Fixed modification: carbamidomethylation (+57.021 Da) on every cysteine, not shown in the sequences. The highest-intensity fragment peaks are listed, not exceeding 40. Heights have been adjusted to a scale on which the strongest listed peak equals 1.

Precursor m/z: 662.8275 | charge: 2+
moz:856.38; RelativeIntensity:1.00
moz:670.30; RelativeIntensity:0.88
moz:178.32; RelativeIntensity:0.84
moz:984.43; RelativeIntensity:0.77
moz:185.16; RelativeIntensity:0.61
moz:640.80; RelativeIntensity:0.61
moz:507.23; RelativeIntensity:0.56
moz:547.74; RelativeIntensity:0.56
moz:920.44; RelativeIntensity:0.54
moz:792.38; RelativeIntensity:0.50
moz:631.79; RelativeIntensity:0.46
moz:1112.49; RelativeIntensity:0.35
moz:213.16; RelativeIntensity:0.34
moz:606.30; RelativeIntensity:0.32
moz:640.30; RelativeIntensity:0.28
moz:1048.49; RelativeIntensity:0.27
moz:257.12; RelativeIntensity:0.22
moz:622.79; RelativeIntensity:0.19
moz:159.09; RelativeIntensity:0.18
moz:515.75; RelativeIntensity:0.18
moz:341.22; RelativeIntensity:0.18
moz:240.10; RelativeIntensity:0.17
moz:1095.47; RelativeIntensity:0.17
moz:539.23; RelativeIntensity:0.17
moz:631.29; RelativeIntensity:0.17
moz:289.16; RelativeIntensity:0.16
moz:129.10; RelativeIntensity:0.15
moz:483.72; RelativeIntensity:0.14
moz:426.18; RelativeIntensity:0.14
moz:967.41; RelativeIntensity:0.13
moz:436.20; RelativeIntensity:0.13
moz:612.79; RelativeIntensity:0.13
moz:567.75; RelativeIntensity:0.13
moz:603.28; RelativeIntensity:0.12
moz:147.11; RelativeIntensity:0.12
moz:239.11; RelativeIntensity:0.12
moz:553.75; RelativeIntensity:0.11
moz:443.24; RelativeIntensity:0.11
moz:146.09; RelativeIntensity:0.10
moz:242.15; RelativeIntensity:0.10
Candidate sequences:
1. VLQQWYAM[Oxidation]NR (very strong)
Modified residues: oxidation on M8
Theoretical neutral mass: 1323.6394 Da
Explained intensity: 61%
Bond coverage: 7 of 9
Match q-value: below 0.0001
What each peak is:
y2: 289.16
y3: 436.20
y4: 507.23
y5: 670.30
y6: 856.38
y7: 984.43
y8: 1112.49
b2: 213.16
b3: 341.22
y4-CH4SO: 443.24
y5-CH4SO: 606.30
y6-CH4SO: 792.38
y7-CH4SO: 920.44
y7-NH3: 967.41
y8-CH4SO: 1048.49
y8-NH3: 1095.47
a2: 185.16
internal LQ: 242.15
internal QQ: 257.12
immonium W: 159.09

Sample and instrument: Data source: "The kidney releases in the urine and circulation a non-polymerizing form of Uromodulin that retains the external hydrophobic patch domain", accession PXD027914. Sample conditions: organism: Homo sapiens; method: Orbitrap Fusion Lumos, trypsin digest, EThcD. The proteins had been digested by trypsin. Tandem mass spectra were obtained by HCD.